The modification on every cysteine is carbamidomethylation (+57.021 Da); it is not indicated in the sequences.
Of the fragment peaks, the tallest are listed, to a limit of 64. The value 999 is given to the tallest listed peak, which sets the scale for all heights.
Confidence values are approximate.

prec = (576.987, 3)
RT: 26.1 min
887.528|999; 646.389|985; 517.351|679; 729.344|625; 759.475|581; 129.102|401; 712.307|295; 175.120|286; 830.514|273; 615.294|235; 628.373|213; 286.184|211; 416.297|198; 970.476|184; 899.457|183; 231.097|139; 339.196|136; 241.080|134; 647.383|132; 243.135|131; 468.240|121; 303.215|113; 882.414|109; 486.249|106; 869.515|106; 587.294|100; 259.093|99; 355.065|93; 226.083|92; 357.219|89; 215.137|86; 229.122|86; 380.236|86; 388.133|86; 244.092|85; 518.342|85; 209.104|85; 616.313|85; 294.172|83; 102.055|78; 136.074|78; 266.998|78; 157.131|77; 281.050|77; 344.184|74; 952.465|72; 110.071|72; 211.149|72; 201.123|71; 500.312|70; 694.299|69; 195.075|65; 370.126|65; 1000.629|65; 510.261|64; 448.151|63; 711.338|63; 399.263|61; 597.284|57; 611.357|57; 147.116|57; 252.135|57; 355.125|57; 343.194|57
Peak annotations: 175.12 = y1 +R, 303.22 = y2 +K, 416.30 = y3 +I, 517.35 = y4 +T, 646.39 = y5 +E, 759.48 = y6 +L, 380.24 = y6^2, 830.51 = y7 +A, 887.53 = y8 +G, 1000.63 = y9 +L, 357.22 = b3 +KVE, 486.25 = b4 +E, 615.29 = b5 +E, 729.34 = b6 +N, 899.46 = b8 +LG, 970.48 = b9 +A, 286.18 = y2-NH3, 500.31 = y4-NH3, 628.37 = y5-H2O, 869.52 = y8-H2O, 339.20 = b3-H2O, 468.24 = b4-H2O, 597.28 = b5-H2O, 711.34 = b6-H2O, 712.31 = b6-NH3, 882.41 = b8-NH3, 952.47 = b9-H2O, 226.08 = int EN-H2O, 231.10 = int ET, 243.14 = int LE, 244.09 = int EN, 259.09 = int EE, 344.18 = int LET, 102.06 = imm(E)
Proposed peptide: KVEEENLGALETIKR, 99%
Theoretical neutral mass: 1727.9418 Da
Share of listed intensity explained: 75%
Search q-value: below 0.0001
Protein: Sperm antigen with calponin homology and coiled-coil domains 1 (SPECC1, A0A5F9CZP2)
Position in protein: 644-658
Protein's organism: Oryctolagus cuniculus
Observed mass: 1727.939 Da
Residues whose order the peaks leave open: K1-E3

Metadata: Taxonomy: Oryctolagus cuniculus cuniculus. Pooled sperm membrane protein extracts resolved by 1D SDS-PAGE, 5 gel slices in-gel trypsin digested; nanoLC C18 30-min gradient on TripleTOF 5600, data-dependent acquisition for SWATH spectral library. Sample details: strain: paternal line R; material: spermatozoa. Proteolysis: trypsin. Instrument = TripleTOF 5600.